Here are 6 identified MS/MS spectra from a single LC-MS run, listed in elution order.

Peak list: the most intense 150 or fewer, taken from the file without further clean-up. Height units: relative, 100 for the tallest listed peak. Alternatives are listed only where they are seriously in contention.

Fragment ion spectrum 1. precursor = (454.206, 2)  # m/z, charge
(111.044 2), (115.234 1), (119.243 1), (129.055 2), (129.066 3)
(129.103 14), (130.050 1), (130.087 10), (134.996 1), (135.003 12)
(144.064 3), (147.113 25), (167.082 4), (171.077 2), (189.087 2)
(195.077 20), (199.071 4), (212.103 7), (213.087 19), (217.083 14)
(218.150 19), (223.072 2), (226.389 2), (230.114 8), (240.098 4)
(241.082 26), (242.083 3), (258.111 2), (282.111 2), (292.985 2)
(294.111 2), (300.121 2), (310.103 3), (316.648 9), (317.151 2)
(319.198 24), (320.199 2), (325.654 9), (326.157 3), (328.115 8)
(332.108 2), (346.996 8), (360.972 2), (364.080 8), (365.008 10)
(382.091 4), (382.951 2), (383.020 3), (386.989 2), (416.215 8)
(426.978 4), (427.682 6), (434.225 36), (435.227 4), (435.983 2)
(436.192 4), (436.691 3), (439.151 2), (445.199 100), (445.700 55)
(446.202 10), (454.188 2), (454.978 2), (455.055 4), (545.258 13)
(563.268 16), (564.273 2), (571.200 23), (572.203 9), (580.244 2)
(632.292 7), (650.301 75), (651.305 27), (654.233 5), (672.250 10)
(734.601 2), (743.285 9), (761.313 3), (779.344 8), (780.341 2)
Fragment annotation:
y1-H2O: 129.103
y1-NH3: 130.087
y1: 147.113
internal ES-CO: 189.087
internal ES-H2O: 199.071
internal ES: 217.083
y2: 218.150
a2: 230.114
b2-H2O: 240.098
b2-NH3: 241.082
b2-NH3+i: 242.083
b2: 258.111
y6-H2O(2+): 316.648
y6-H2O(2+)+i: 317.151
y3: 319.198
y3+i: 320.199
y6(2+): 325.654
y6(2+)+i: 326.157
b3-NH3: 328.115
internal SED: 332.108
y4-H2O: 416.215
y4: 434.225
y4+i: 435.227
precursor-H2O(2+): 445.199
precursor-H2O(2+)+i: 445.700
precursor-H2O(2+)+2i: 446.202
y5-H2O: 545.258
y5: 563.268
y5+i: 564.273
b5-H2O: 571.200
b5-H2O+i: 572.203
y6-H2O: 632.292
y6: 650.301
y6+i: 651.305
b6-H2O: 672.250
b7-H2O: 743.285
y7: 779.344
y7+i: 780.341
Proposed sequence: QESEDTAK (0.99)
Matched intensity: 78% | Protein match: Tyrosine-protein phosphatase non-receptor type 6 (PTPN6, P29350) | Protein positions: 234-241 | Neutral mass: 906.397 Da

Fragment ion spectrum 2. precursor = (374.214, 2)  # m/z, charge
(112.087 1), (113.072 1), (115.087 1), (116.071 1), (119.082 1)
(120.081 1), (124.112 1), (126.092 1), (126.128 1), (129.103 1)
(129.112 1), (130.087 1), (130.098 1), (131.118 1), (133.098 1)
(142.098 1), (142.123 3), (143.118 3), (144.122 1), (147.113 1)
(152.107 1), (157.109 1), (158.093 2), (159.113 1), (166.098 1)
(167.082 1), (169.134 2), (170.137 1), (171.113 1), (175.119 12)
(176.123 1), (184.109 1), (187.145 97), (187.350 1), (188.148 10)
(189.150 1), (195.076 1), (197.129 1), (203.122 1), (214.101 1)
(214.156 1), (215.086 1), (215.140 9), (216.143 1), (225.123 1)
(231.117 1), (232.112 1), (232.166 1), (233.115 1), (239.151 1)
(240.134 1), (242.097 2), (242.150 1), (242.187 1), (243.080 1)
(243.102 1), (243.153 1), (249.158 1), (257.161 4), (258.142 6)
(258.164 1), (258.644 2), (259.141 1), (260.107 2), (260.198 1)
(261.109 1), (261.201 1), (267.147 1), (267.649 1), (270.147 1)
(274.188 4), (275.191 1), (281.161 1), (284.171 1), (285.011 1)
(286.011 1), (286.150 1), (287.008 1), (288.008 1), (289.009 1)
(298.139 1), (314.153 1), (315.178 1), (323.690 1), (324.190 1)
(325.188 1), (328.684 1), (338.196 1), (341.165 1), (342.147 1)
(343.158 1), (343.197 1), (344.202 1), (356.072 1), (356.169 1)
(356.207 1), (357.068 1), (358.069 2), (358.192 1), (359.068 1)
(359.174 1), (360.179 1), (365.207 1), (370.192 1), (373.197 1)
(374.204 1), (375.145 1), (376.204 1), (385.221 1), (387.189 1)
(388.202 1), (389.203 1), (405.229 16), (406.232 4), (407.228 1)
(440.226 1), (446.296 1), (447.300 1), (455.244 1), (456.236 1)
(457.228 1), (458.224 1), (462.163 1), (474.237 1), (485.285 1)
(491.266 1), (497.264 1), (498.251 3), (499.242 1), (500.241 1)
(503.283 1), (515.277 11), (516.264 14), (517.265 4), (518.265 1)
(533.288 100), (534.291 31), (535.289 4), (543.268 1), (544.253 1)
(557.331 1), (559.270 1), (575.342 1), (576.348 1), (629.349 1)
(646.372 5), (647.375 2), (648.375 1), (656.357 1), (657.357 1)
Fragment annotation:
Imm-R-NH3: 112.087
y1-H2O: 157.109
y1-NH3: 158.093
y1: 175.119
y1+i: 176.123
a2: 187.145
a2+i: 188.148
a2+2i: 189.150
b2-H2O: 197.129
internal MV-CO: 203.122
internal IQ-CO: 214.156
b2: 215.140
b2+i: 216.143
internal MV: 231.117
internal QM-CO: 232.112
internal QM-CO+i: 233.115
internal IQ: 242.150
y2-NH3: 257.161
y2-NH3+i: 258.164
internal QM: 260.107
internal QM+i: 261.109
y4(2+): 267.147
y4(2+)+i: 267.649
y2: 274.188
y2+i: 275.191
y5-NH3(2+): 315.178
y5(2+): 323.690
y5(2+)+i: 324.190
b3-H2O: 325.188
b3: 343.197
b3+i: 344.202
internal QMV: 359.174
internal QMV+i: 360.179
precursor-H2O(2+): 365.207
y3-NH3: 388.202
y3-NH3+i: 389.203
y3: 405.229
y3+i: 406.232
b4: 474.237
y4-H2O: 515.277
y4-NH3: 516.264
y4-NH3+i: 517.265
y4-NH3+2i: 518.265
y4: 533.288
y4+i: 534.291
y5-NH3: 629.349
y5: 646.372
y5+i: 647.375
y5+2i: 648.375
Proposed sequence: TIQMVR (0.99)
Matched intensity: 86% | Neutral mass: 746.413 Da

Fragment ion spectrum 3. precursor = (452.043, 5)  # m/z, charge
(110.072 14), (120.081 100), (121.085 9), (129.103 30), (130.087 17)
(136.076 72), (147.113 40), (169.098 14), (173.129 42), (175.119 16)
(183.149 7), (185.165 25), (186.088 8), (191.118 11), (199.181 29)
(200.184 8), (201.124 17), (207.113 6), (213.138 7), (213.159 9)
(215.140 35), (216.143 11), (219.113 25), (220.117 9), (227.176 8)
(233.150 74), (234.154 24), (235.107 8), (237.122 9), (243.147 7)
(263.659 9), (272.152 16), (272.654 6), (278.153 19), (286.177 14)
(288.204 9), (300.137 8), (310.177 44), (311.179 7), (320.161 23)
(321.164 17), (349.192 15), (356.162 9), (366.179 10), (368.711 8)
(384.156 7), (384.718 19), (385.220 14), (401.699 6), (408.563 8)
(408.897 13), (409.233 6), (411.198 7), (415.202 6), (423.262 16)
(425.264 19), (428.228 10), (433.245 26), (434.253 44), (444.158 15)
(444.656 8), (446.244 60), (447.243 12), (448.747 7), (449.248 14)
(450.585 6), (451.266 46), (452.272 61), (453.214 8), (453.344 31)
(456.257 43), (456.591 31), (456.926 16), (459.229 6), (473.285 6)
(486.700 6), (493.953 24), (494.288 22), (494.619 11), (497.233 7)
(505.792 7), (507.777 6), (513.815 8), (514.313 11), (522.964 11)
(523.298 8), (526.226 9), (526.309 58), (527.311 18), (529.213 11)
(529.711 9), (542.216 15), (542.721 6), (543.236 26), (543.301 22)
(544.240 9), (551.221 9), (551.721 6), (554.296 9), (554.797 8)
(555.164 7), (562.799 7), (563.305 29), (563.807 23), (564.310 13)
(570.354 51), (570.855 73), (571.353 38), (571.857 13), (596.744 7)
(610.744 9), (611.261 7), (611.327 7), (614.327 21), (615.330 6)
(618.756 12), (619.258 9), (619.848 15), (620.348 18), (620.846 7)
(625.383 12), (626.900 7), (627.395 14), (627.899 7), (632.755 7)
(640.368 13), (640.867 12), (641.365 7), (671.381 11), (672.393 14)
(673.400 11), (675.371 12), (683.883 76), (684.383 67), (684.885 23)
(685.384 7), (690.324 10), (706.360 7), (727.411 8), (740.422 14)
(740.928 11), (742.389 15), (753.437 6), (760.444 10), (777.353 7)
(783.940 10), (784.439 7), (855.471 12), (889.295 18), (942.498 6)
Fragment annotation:
Imm-H: 110.072
Imm-F: 120.081
Imm-F+i: 121.085
y1: 175.119
y3(2+): 213.138
b2: 243.147
y4(2+): 263.659
y2: 288.204
y6-NH3(2+): 368.711
b4-NH3: 411.198
y3: 425.264
b4: 428.228
internal VTHI: 451.266
y12(3+): 456.257
y12(3+)+i: 456.591
y12(3+)+2i: 456.926
y13(3+): 493.953
y13(3+)+i: 494.288
y13(3+)+2i: 494.619
y14(3+): 522.964
y14(3+)+i: 523.298
b5-NH3: 526.226
y4: 526.309
y4+i: 527.311
y5: 625.383
y11(2+): 640.368
y11(2+)+i: 640.867
y11(2+)+2i: 641.365
y12-NH3(2+): 675.371
y12(2+): 683.883
y12(2+)+i: 684.383
y12(2+)+2i: 684.885
y12(2+)+3i: 685.384
b6: 690.324
y13(2+): 740.422
y13(2+)+i: 740.928
y6: 753.437
b7: 777.353
y14(2+): 783.940
y14(2+)+i: 784.439
Proposed sequence: KNQGDFSLSVRVGDQVTHIR (0.99)
Matched intensity: 31% | Protein match: Tyrosine-protein phosphatase non-receptor type 6 (PTPN6, P29350) | Protein positions: 34-53 | Neutral mass: 2255.179 Da

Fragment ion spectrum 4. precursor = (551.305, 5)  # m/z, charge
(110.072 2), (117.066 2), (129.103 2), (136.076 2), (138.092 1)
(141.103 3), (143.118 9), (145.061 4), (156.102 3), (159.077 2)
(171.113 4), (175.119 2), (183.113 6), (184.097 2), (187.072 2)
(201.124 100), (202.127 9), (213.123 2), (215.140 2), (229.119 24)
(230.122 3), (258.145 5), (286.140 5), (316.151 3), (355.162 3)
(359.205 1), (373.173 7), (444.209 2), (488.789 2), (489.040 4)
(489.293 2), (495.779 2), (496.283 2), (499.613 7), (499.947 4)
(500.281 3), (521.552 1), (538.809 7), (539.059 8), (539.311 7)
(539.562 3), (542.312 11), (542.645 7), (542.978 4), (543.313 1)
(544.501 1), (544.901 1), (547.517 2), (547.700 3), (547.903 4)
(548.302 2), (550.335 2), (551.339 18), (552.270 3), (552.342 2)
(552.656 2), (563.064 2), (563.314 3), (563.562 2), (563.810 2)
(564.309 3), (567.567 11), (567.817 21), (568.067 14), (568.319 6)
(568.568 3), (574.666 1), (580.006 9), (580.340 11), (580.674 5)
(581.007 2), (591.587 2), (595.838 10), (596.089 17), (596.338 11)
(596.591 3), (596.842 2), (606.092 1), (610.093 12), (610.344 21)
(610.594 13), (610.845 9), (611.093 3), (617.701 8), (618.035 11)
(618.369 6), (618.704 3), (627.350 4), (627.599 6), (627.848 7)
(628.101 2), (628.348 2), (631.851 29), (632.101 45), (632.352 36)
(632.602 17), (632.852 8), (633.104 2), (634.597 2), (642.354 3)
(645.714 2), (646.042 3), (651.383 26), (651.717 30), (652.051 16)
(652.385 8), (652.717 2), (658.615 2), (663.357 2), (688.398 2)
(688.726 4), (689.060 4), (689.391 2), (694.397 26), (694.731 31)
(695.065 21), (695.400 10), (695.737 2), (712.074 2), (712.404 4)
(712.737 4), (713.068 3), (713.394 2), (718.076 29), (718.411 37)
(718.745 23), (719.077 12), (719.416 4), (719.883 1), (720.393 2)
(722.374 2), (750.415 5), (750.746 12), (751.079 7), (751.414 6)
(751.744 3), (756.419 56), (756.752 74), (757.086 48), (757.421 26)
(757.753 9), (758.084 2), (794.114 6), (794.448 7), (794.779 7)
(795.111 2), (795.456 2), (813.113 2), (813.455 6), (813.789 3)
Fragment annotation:
Imm-H: 110.072
internal SG-CO: 117.066
internal GL-CO: 143.118
internal SG: 145.061
internal DA-CO: 159.077
internal GL: 171.113
y1: 175.119
internal DA: 187.072
a2: 201.124
a2+i: 202.127
internal TL: 215.140
b2: 229.119
b2+i: 230.122
internal LSG: 258.145
internal GLD: 286.140
b3: 316.151
b4-H2O: 355.162
y3: 359.205
b4: 373.173
y9(2+): 495.779
y9(2+)+i: 496.283
y14(3+): 499.613
y14(3+)+i: 499.947
y14(3+)+2i: 500.281
y15(3+): 542.312
y15(3+)+i: 542.645
y15(3+)+2i: 542.978
y15(3+)+3i: 543.313
precursor-H2O(5+): 547.700
precursor-NH3(5+): 547.903
y10(2+): 564.309
y16(3+): 580.006
y16(3+)+i: 580.340
y16(3+)+2i: 580.674
y16(3+)+3i: 581.007
y17(3+): 617.701
y17(3+)+i: 618.035
y17(3+)+2i: 618.369
y17(3+)+3i: 618.704
y12(2+): 642.354
y18(3+): 651.383
y18(3+)+i: 651.717
y18(3+)+2i: 652.051
y18(3+)+3i: 652.385
y19(3+): 694.397
y19(3+)+i: 694.731
y19(3+)+2i: 695.065
y19(3+)+3i: 695.400
y20(3+): 718.076
y20(3+)+i: 718.411
y20(3+)+2i: 718.745
y20(3+)+3i: 719.077
y21(3+): 756.419
y21(3+)+i: 756.752
y21(3+)+2i: 757.086
y21(3+)+3i: 757.421
y22(3+): 794.114
y22(3+)+i: 794.448
y22(3+)+2i: 794.779
y22(3+)+3i: 795.111
b16(2+): 813.455
Proposed sequence: DLSGLDAETLLKGRGVHGSFLARPSR (0.99)
Matched intensity: 61% | Protein match: Tyrosine-protein phosphatase non-receptor type 6 (PTPN6, P29350) | Protein positions: 8-33 | Neutral mass: 2751.489 Da

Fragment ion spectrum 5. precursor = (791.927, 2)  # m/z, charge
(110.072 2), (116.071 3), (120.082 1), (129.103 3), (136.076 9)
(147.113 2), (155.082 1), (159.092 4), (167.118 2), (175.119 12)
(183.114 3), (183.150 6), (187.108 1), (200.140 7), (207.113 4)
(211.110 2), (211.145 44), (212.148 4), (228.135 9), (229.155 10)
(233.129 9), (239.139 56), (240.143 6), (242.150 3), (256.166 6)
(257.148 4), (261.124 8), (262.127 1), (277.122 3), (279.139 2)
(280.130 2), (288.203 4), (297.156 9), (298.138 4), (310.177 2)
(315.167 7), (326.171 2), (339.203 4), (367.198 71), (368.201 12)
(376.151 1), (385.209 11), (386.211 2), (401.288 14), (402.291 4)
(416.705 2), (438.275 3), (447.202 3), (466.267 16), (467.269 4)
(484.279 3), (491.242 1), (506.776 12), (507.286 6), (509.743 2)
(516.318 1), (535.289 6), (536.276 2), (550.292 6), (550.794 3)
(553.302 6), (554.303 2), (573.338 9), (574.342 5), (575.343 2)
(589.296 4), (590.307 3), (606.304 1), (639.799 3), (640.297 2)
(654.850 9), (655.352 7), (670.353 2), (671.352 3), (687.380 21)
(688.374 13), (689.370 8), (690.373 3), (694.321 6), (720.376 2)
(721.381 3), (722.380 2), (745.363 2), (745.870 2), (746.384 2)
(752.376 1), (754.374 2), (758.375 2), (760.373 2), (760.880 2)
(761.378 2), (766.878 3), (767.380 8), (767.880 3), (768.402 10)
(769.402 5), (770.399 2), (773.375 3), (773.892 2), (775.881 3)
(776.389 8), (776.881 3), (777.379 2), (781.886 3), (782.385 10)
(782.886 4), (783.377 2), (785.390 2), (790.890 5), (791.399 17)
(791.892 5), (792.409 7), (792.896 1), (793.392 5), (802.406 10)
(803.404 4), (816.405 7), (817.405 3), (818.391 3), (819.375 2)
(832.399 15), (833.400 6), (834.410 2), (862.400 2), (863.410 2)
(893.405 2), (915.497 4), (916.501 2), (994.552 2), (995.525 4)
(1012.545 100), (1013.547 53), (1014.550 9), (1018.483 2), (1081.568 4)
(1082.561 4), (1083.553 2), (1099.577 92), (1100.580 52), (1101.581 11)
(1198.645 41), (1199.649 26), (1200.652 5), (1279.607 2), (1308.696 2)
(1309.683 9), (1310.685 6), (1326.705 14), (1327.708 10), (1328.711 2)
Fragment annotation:
a1: 116.071
y1: 175.119
internal PL-CO: 183.150
internal VS: 187.108
internal QV-CO: 200.140
internal PL: 211.145
internal PL+i: 212.148
internal QV: 228.135
a2: 229.155
b2-H2O: 239.139
b2-H2O+i: 240.143
internal LQ: 242.150
b2: 257.148
y2: 288.203
internal QVS-H2O: 297.156
internal QVS: 315.167
internal PLD: 326.171
b3-H2O: 367.198
b3-H2O+i: 368.201
b3: 385.209
b3+i: 386.211
y3: 401.288
y3+i: 402.291
b4-H2O: 466.267
b4-H2O+i: 467.269
b4: 484.279
y9(2+): 506.776
y4: 516.318
y10(2+): 550.292
y10(2+)+i: 550.794
b5-H2O: 553.302
b5-H2O+i: 554.303
y5: 573.338
y5+i: 574.342
y5+2i: 575.343
y12-H2O(2+): 654.850
y12-H2O(2+)+i: 655.352
y6-NH3: 670.353
y6: 687.380
y7: 802.406
y7+i: 803.404
y8: 915.497
y8+i: 916.501
y9-NH3: 995.525
y9: 1012.545
y9+i: 1013.547
y9+2i: 1014.550
y10-H2O: 1081.568
y10: 1099.577
y10+i: 1100.580
y10+2i: 1101.581
y11: 1198.645
y11+i: 1199.649
y11+2i: 1200.652
y12-H2O: 1308.696
y12-NH3: 1309.683
y12-NH3+i: 1310.685
y12: 1326.705
y12+i: 1327.708
y12+2i: 1328.711
Proposed sequence: (ac)-TLQVSPLDNGDLIR (0.99)
Matched intensity: 72% | Protein match: Tyrosine-protein phosphatase non-receptor type 6 (PTPN6, P29350) | Protein positions: 394-407 | Neutral mass: 1581.839 Da

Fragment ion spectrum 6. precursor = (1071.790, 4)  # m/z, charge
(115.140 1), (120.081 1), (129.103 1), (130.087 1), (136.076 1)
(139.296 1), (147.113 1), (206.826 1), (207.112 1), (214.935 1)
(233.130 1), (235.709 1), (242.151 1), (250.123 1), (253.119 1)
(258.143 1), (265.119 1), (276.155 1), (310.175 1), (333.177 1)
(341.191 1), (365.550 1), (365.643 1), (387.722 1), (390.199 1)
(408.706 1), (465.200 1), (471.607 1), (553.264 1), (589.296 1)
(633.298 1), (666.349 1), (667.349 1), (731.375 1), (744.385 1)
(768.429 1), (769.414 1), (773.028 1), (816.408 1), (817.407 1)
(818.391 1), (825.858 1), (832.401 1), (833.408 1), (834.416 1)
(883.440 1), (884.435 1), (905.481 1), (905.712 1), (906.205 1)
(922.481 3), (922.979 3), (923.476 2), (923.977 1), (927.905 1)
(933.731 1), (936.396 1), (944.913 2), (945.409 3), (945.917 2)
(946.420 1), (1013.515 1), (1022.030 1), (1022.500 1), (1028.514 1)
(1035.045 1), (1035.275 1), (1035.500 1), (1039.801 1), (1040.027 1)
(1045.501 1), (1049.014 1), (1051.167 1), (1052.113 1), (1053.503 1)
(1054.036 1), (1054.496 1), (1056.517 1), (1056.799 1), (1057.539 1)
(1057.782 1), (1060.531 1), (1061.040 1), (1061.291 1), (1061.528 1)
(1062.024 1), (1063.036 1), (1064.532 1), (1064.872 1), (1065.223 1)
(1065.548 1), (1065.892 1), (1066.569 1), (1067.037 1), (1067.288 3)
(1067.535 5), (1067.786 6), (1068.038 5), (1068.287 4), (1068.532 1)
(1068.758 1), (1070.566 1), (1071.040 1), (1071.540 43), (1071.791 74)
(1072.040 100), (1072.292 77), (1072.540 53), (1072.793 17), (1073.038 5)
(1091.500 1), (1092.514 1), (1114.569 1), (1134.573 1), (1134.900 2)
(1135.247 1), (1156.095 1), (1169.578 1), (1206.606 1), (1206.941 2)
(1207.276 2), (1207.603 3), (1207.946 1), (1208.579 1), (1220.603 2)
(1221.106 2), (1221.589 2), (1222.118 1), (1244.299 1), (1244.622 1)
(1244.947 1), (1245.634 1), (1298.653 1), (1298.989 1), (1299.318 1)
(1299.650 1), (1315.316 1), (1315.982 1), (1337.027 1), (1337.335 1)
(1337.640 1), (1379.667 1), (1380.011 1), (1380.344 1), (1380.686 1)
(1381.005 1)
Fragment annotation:
Imm-F: 120.081
y1-H2O: 129.103
y1-NH3: 130.087
Imm-Y: 136.076
y1: 147.113
y2-H2O: 258.143
y2: 276.155
y3: 333.177
b3: 341.191
y4: 390.199
y5: 553.264
y6: 666.349
y6+i: 667.349
b8: 883.440
b8+i: 884.435
b17(2+): 922.481
b17(2+)+i: 922.979
b17(2+)+2i: 923.476
b17(2+)+3i: 923.977
y18(2+): 1056.517
precursor-H2O(4+): 1067.037
precursor-NH3(4+): 1067.288
precursor-NH3(4+)+i: 1067.535
precursor-NH3(4+)+2i: 1067.786
precursor-NH3(4+)+3i: 1068.038
precursor(4+): 1071.540
precursor(4+)+i: 1071.791
precursor(4+)+2i: 1072.040
precursor(4+)+3i: 1072.292
y9: 1091.500
b32(3+): 1206.606
b32(3+)+i: 1206.941
b32(3+)+2i: 1207.276
b32(3+)+3i: 1207.603
y21(2+): 1220.603
y21(2+)+i: 1221.106
b33(3+): 1244.299
b33(3+)+i: 1244.622
b33(3+)+2i: 1244.947
b34(3+): 1298.653
b34(3+)+i: 1298.989
b34(3+)+2i: 1299.318
b34(3+)+3i: 1299.650
b37(3+): 1379.667
b37(3+)+i: 1380.011
b37(3+)+2i: 1380.344
b37(3+)+3i: 1380.686
Proposed sequence: PSRKNQGDFSLSVRVGDQVTHIRIQNSGDFYDLYGGEK picked at isotope +1 (0.90)
Matched intensity: 73% | Protein match: Tyrosine-protein phosphatase non-receptor type 6 (PTPN6, P29350) | Protein positions: 31-68 | Neutral mass: 4283.131 Da (M+1 peak)

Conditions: Organism(s): Homo sapiens. Digested with trypsin. Fragmentation type: HCD.